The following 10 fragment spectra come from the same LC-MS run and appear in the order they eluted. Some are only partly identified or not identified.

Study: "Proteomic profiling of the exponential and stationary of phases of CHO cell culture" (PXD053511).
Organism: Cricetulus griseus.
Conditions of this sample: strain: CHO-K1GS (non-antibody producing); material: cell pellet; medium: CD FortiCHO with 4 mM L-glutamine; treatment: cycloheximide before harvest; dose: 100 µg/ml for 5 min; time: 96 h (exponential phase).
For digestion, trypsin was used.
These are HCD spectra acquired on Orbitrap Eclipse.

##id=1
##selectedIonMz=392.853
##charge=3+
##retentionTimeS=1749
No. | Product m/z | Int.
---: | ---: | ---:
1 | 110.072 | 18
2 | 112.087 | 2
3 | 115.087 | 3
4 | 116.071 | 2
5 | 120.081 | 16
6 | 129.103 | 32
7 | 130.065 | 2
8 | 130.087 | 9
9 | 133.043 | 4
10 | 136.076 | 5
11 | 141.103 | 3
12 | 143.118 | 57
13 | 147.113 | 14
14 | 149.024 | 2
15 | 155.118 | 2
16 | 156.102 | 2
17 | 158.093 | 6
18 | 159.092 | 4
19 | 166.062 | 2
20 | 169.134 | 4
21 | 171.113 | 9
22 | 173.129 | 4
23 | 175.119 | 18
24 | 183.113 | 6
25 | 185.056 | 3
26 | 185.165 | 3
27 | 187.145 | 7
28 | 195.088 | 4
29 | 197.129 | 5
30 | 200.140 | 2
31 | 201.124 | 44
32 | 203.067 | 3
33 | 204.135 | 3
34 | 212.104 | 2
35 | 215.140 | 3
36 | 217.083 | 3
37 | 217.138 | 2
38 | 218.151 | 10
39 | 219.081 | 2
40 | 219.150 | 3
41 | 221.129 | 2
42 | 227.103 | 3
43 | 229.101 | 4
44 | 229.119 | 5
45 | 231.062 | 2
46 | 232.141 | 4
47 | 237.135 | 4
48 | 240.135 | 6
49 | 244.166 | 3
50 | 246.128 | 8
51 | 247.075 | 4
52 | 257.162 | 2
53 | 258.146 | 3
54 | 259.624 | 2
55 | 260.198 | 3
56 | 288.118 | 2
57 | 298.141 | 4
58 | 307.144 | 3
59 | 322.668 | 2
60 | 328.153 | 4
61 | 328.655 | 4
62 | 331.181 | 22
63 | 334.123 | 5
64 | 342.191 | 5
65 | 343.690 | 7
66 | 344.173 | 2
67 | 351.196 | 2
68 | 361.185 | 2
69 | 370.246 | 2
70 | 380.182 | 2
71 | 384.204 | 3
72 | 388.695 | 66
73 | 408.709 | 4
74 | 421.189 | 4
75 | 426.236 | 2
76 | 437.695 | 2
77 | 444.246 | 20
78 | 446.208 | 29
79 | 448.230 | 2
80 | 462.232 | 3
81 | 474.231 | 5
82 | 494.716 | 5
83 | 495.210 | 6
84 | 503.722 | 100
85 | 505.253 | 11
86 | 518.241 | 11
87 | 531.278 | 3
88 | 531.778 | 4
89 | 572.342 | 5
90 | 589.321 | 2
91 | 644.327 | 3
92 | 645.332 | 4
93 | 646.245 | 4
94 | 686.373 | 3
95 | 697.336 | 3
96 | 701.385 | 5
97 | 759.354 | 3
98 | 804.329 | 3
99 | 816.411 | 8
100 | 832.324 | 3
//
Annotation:
y1 175.119
y3 448.230
y4 505.253
y5^2+ 331.181
y6^2+ 388.695
y7^2+ 446.208
y8^2+ 503.722
b2 171.113
y1-NH3 158.093
y2-NH3 344.173
y5-NH3 644.327
y5-NH3^2+ 322.668
y6-NH3 759.354
y6-NH3^2+ 380.182
y7-NH3^2+ 437.695
y8-H2O^2+ 494.716
y8-NH3^2+ 495.210
a2 143.118
a3 258.146
internal LD-CO 201.124
internal DD-CO 203.067
internal LD 229.119
internal DD 231.062
imm R-NH3 112.087
imm W 159.092
Hits:
1. GLDDDRGSWR (0.80)
2. IGDDDRGSWR (0.20)

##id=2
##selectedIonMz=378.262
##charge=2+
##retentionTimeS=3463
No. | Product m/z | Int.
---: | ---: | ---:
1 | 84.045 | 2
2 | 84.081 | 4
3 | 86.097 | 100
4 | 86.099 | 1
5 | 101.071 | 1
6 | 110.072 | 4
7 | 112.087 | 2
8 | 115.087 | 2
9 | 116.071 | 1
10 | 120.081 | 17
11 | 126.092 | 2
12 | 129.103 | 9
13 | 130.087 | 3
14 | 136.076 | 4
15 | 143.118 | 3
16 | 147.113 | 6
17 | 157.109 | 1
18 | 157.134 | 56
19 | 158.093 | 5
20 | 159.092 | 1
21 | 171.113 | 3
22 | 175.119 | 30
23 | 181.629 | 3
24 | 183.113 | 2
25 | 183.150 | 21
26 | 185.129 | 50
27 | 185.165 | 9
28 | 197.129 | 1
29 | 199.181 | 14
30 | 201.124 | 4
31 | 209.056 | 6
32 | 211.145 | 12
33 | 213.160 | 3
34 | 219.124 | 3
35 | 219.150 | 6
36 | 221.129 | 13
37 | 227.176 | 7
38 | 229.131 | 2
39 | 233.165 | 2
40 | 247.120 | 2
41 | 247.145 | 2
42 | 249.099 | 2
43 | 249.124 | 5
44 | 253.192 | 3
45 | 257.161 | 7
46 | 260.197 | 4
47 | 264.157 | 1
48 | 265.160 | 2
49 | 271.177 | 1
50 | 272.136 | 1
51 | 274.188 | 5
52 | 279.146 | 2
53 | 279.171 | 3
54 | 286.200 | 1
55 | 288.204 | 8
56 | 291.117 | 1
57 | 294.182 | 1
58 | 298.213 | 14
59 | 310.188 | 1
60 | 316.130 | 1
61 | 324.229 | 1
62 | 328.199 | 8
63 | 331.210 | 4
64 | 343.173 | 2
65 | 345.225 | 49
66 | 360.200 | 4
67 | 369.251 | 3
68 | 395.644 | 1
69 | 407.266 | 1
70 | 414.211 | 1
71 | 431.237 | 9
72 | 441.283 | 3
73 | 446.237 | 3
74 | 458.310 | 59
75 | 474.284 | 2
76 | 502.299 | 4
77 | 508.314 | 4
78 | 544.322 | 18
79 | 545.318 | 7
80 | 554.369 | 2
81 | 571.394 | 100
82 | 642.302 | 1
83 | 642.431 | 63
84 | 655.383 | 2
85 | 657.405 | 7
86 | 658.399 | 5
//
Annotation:
y1 175.119
y2 274.188
y3 345.225
y4 458.310
y5 571.394
y5^2+ 286.200
y6 642.431
b2 185.129
b3 298.213
y1-H2O 157.109
y1-NH3 158.093
y2-NH3 257.161
y3-NH3 328.199
y4-NH3 441.283
y5-NH3 554.369
a2 157.134
internal AV-CO 143.118
internal AV 171.113
internal LL-CO 199.181
internal LL 227.176
internal ALLA 369.251
imm L/I 86.097
imm R-NH3 112.087
Hits:
1. LALLAVR (0.90)
Theoretical neutral mass: 754.5065 Da; Intensity explained: 69%; Order taken from the database: none

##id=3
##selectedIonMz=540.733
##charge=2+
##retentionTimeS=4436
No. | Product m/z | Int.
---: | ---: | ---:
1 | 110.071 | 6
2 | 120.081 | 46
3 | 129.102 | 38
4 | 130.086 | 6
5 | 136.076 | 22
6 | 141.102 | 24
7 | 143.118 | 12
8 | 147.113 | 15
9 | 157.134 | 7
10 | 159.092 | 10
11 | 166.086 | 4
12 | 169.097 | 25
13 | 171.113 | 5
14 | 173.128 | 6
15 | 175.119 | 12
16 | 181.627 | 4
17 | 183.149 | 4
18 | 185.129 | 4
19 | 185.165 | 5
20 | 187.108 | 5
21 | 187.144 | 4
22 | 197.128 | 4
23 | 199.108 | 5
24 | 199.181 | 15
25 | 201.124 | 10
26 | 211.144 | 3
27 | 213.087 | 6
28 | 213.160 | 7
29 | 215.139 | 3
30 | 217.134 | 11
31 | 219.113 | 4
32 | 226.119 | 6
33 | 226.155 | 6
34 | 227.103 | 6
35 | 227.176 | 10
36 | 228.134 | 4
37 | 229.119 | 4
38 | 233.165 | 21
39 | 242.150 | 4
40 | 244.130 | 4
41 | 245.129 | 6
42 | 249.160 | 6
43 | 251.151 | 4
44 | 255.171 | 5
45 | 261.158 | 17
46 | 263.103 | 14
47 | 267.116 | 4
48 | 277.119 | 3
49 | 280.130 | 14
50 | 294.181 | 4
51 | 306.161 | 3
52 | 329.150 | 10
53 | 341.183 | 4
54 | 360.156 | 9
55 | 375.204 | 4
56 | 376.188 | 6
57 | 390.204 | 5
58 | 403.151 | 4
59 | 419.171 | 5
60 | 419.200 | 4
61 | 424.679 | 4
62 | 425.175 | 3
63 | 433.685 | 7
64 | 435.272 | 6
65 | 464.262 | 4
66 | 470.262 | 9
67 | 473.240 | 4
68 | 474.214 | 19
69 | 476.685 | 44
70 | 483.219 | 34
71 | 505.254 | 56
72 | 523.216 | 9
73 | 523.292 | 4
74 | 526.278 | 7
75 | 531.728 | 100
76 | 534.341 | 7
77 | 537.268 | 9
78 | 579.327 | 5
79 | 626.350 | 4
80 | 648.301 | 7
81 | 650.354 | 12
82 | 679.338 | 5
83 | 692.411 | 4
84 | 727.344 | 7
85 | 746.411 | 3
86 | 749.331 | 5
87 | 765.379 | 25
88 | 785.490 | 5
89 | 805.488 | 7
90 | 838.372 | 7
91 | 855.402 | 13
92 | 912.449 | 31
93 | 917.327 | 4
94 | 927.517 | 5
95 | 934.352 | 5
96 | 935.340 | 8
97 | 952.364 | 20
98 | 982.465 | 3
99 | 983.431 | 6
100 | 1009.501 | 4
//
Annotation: no assignments
Hits: no peptide assigned
Seems to contain ions of: APFDLFENK, 2+, precursor 540.77. Ions: y1 147.113, b2 169.097, y2 261.158, y4 537.268, y5 650.354, y6 765.379, y7 912.449, y8 1009.501

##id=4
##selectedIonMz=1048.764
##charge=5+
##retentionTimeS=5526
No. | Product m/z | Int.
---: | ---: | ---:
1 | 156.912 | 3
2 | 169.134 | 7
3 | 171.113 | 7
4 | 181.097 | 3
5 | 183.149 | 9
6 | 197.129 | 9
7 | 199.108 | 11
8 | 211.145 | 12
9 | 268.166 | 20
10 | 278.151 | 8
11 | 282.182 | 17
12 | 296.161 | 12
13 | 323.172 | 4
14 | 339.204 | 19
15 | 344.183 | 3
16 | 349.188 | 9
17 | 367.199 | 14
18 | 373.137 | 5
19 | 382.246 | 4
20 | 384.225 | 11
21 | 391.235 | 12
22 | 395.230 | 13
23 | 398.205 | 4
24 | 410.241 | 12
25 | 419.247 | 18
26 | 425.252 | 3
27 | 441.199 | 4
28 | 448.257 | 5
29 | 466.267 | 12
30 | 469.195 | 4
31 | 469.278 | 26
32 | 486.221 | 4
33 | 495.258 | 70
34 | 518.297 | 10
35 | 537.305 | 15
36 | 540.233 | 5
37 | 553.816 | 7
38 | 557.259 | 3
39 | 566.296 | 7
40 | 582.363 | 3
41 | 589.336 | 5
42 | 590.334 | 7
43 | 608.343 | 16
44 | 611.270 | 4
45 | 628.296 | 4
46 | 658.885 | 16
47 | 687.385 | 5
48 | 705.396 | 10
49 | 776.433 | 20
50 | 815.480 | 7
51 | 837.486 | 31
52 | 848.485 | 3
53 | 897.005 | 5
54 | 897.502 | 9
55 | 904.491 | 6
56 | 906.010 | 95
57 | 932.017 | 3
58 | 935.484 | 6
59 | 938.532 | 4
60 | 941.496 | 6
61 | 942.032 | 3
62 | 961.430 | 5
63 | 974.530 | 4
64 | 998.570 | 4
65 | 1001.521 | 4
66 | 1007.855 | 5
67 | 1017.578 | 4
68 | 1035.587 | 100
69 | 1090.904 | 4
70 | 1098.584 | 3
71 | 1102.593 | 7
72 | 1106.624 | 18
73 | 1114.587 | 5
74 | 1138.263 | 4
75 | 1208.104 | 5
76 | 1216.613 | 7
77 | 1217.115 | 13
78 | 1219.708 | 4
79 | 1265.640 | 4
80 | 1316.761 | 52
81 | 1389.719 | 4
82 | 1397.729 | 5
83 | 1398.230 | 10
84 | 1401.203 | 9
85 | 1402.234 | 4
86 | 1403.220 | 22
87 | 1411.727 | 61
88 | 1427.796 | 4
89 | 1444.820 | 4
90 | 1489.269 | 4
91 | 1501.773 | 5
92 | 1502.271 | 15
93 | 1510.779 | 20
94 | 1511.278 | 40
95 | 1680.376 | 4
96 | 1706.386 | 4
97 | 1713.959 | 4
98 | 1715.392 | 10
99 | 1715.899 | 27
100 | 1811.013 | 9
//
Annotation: no assignments
Hits: unidentified

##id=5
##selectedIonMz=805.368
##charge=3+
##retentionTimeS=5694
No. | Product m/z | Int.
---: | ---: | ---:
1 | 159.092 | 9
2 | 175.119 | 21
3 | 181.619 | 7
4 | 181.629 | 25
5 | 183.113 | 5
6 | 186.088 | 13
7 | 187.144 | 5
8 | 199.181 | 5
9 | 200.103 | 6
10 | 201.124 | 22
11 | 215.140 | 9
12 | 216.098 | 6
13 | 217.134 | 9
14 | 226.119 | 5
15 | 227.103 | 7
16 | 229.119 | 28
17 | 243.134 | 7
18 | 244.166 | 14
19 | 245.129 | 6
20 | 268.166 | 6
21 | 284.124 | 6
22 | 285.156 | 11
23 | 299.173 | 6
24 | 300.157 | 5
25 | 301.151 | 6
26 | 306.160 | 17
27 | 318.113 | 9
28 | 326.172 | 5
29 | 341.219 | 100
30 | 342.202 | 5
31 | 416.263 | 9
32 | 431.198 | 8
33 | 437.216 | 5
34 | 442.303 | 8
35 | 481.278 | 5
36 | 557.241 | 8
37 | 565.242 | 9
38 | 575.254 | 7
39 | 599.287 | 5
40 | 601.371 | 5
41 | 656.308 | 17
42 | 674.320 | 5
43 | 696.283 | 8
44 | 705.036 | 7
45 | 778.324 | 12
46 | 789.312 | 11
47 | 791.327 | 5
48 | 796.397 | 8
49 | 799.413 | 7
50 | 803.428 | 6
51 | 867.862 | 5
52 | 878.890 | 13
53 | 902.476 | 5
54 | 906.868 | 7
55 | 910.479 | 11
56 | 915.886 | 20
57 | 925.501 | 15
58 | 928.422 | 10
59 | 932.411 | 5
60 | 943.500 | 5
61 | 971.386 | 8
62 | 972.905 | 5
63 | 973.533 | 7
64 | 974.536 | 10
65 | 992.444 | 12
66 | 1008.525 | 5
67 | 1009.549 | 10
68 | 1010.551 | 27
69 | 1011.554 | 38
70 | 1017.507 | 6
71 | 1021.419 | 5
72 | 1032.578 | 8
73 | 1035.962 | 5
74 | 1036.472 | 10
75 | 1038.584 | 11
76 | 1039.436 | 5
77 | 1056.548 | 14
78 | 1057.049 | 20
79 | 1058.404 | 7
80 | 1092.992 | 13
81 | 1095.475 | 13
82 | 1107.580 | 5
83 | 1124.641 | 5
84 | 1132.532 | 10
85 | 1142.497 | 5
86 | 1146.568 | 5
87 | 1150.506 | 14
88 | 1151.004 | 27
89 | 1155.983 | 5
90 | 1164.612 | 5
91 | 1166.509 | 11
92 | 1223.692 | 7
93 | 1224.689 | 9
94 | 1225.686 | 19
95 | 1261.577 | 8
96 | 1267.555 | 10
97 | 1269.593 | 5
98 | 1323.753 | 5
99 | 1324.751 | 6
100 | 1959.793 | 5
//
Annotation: no assignments
Hits: no reliable match

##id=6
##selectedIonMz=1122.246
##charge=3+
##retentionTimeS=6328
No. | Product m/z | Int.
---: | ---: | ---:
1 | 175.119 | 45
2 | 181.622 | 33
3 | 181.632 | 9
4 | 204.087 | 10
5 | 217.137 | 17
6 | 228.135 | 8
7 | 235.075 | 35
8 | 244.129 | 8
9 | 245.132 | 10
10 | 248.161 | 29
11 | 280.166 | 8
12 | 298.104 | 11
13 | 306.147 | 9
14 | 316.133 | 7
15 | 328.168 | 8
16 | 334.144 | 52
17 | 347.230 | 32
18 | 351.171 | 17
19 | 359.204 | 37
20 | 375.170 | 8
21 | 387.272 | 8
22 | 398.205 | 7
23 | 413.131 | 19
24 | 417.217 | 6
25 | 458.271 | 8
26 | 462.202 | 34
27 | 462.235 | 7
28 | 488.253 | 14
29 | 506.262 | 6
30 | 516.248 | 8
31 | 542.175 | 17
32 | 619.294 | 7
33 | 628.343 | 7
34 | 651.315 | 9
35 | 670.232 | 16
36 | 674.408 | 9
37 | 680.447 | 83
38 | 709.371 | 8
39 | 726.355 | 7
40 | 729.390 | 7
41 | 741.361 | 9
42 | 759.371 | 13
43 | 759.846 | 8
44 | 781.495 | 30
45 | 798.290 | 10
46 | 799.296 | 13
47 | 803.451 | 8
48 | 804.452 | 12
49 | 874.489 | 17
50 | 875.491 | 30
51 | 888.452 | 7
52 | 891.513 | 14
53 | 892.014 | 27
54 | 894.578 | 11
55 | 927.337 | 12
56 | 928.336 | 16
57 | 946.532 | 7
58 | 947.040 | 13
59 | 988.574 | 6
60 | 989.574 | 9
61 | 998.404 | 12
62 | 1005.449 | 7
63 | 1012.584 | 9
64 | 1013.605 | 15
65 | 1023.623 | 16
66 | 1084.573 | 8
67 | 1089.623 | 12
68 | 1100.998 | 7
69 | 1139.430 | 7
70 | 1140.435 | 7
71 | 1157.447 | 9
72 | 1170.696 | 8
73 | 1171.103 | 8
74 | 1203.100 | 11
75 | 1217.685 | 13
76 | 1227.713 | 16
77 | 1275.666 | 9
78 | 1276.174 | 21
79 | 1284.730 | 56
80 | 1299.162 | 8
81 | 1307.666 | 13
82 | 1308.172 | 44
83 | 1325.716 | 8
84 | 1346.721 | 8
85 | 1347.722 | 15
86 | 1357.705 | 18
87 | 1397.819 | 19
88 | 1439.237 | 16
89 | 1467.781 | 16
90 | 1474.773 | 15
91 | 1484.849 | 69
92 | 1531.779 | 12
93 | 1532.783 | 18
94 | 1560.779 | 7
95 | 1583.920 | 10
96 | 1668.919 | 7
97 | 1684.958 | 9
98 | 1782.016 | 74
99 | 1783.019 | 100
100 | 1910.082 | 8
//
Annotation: no assignments
Hits: none found
Seems to contain ions of: M(+15.99)SVQPTVSLGGFEITPPVVLR, 2+, precursor 1122.11. Ions: y1 175.119, b2 235.075, b3 334.144, y3 387.272, b4 462.202, y6 680.447, b7 759.371, y7 781.495, y8 894.578, y9 1023.623, y10 1170.696, y11 1227.713, y12 1284.730, y13 1397.819, y14 1484.849, y15 1583.920, y16 1684.958, y17 1782.016, y18 1910.082

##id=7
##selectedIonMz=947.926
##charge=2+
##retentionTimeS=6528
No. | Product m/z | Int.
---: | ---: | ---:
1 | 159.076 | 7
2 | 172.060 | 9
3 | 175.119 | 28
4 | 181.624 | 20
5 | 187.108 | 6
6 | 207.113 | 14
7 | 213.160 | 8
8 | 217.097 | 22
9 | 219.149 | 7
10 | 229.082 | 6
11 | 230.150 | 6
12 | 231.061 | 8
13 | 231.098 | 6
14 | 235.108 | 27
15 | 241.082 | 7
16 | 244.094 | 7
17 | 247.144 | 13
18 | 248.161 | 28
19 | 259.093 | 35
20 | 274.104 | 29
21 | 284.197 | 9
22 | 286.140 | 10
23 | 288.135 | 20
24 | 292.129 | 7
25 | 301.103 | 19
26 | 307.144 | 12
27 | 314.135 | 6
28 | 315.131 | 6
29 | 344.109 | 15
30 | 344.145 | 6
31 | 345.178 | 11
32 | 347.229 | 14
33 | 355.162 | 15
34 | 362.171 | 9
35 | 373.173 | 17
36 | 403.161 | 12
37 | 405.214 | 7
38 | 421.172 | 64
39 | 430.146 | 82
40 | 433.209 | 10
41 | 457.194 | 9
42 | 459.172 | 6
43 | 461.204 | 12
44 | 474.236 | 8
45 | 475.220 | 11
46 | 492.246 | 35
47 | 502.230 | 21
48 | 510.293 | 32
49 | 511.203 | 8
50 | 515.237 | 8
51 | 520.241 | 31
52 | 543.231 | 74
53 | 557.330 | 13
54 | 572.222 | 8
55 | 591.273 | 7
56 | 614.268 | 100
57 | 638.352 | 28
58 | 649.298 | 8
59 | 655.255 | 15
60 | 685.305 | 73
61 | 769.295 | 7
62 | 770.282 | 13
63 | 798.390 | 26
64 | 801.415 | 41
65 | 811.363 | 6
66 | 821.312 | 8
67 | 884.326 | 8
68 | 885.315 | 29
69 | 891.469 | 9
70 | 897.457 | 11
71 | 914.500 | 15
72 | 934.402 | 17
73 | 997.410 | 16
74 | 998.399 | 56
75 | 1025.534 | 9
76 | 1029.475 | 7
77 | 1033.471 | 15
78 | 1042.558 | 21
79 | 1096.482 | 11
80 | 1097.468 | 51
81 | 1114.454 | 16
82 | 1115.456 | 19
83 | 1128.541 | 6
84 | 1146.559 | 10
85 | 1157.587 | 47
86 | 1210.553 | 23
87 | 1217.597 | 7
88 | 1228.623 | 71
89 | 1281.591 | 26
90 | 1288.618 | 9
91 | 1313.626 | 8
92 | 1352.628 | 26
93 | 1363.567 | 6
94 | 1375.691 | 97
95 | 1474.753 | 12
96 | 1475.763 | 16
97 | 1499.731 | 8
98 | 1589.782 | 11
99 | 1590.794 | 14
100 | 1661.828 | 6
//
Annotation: no assignments
Hits: not identified
Seems to contain ions of: FSADVFADQLYQYVTK, 2+, precursor 947.97. Ions: b2 235.108, y2 248.161, y3 347.229, b4 421.172, y4 510.293, b5 520.241, y5 638.352, y6 801.415, y7 914.500, y8 1042.558, y9 1157.587, y10 1228.623, y11 1375.691, y12 1474.753, y13 1589.782

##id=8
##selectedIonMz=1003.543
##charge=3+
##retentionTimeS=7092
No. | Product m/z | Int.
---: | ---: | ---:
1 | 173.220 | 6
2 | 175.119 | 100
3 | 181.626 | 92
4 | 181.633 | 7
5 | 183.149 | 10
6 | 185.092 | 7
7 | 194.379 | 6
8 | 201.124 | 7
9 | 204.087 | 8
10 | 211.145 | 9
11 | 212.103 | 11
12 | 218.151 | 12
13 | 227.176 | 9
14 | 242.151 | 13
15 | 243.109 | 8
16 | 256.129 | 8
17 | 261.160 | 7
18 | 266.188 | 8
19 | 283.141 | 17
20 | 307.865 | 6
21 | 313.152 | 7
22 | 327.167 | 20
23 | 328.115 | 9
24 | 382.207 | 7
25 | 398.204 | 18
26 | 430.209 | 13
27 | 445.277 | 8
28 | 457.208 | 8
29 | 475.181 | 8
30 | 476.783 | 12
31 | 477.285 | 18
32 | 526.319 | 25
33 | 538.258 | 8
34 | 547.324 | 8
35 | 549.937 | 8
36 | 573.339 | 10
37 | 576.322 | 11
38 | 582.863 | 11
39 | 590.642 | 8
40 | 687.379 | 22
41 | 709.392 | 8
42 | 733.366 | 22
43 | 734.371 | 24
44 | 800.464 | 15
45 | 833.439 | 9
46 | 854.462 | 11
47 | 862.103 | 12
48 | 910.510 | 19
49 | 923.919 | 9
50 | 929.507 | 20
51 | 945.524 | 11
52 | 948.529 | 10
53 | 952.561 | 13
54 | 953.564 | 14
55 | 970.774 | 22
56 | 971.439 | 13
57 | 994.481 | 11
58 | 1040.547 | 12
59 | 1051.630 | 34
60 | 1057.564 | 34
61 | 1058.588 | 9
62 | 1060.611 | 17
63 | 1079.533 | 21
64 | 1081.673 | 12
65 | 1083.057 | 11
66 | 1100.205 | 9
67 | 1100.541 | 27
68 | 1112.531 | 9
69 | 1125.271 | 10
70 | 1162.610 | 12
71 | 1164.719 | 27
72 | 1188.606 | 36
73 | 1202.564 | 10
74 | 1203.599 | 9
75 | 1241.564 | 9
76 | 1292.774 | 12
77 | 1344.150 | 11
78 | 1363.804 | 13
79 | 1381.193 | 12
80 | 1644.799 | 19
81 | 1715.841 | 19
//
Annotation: no assignments
Hits: no reliable match
Seems to contain ions of: NPAFKPILAVIQAGGDNLMQEINQNLAK, 3+, precursor 1003.21. Ions: b2 212.103, y2 218.151, b3 283.141, b4 430.209, y4 445.277, y5 573.339, y6 687.379, y7 800.464, y8 929.507, b9 952.561, b10 1051.630, y9 1057.564, b11 1164.719, y10 1188.606, b12 1292.774, b13 1363.804, y15 1644.799, y16 1715.841

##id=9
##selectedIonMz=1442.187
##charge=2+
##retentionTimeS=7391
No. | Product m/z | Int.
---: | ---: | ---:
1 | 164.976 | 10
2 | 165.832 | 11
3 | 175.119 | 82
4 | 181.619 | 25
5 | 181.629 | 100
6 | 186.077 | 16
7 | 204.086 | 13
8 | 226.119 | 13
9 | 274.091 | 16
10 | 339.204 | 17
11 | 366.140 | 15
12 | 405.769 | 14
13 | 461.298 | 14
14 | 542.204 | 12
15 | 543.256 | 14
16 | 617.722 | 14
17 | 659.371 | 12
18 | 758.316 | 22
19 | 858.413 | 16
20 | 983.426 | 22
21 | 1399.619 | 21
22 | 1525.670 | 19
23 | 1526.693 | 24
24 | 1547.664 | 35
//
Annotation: no assignments
Hits: unidentified

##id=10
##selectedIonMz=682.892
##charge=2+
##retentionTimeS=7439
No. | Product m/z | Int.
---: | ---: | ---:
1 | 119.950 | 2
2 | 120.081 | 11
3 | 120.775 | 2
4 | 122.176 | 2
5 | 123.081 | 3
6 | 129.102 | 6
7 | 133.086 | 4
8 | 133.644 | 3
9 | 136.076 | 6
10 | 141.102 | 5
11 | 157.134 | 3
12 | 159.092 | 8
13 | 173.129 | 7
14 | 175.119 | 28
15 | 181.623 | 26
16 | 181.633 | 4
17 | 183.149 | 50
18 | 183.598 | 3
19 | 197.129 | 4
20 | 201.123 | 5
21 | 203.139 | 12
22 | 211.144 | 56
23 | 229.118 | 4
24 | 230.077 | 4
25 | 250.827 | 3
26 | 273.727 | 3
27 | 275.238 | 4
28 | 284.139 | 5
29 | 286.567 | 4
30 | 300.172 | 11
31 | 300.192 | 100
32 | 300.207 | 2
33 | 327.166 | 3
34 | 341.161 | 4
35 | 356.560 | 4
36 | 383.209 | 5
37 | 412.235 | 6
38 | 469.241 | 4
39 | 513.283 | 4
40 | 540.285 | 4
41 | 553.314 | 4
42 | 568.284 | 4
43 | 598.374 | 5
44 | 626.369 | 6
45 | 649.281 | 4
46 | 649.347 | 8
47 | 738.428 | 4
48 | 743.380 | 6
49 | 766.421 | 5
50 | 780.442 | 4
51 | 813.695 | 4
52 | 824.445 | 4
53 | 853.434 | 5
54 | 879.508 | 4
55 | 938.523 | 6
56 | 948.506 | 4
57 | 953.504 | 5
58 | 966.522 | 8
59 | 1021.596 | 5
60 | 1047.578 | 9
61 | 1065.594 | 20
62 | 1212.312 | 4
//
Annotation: no assignments
Hits: none found